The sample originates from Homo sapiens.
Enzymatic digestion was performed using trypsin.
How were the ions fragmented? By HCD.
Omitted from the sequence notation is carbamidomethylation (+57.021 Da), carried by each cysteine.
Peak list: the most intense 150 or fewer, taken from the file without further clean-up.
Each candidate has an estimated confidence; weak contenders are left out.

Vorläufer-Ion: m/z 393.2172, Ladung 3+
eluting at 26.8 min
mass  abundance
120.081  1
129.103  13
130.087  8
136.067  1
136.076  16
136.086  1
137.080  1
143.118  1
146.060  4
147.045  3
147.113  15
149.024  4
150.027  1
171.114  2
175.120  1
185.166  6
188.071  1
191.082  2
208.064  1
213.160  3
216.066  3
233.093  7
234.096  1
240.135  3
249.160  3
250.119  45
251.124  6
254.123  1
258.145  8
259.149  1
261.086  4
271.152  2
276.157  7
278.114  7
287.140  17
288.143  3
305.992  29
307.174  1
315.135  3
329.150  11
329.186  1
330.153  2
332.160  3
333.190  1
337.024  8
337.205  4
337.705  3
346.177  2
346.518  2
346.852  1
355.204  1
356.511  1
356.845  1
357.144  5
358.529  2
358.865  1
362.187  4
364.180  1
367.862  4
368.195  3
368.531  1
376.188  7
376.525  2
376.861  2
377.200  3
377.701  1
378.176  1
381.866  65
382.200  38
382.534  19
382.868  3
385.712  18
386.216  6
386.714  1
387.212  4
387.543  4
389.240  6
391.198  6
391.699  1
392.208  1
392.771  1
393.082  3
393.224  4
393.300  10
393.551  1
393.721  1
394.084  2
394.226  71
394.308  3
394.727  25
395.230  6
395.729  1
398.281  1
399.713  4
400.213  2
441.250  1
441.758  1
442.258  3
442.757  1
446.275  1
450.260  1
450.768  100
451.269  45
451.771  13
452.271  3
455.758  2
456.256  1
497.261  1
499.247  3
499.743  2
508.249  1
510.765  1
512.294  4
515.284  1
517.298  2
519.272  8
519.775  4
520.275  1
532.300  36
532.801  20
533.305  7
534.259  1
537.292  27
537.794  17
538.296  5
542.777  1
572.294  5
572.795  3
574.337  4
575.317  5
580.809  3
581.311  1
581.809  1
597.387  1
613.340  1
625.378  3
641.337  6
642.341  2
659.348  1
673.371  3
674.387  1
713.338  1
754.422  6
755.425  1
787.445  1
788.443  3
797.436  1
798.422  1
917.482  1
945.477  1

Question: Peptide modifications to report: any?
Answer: No, nothing to report.

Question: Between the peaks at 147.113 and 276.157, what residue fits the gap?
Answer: The observed gap, 129.044, agrees with the residue mass of glutamate (E), 129.043.

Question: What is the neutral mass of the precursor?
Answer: Multiplying (m/z − 1.00728) by 3 gives a neutral mass of 1176.630 Da.

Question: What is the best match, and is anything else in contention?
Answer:
1. NYLNRQIEK (99%)

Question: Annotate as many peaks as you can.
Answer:
129.103 → y1-H2O+
130.087 → y1-NH3+
136.076 → imm Y
137.080 → imm Y iso1
147.113 → y1+
250.119 → a2+
251.124 → a2+ iso1
258.145 → y2-H2O+
259.149 → y2-H2O+ iso1
261.086 → b2-NH3+
271.152 → int(NR)
276.157 → y2+
278.114 → b2+
337.205 → y5++
337.705 → y5++ iso1
355.204 → y8+++
385.712 → y6-NH3++
386.216 → y6-NH3++ iso1
386.714 → y6-NH3++ iso2
387.212 → prec-H2O+++
387.543 → prec-H2O+++ iso1
389.240 → y3+
391.198 → b3+
441.758 → y7-H2O++
442.258 → y7-NH3++
442.757 → y7-NH3++ iso1
450.768 → y7++
451.269 → y7++ iso1
451.771 → y7++ iso2
452.271 → y7++ iso3
512.294 → int(LNRQ)
517.298 → y4+
532.300 → y8++
532.801 → y8++ iso1
533.305 → y8++ iso2
787.445 → y6+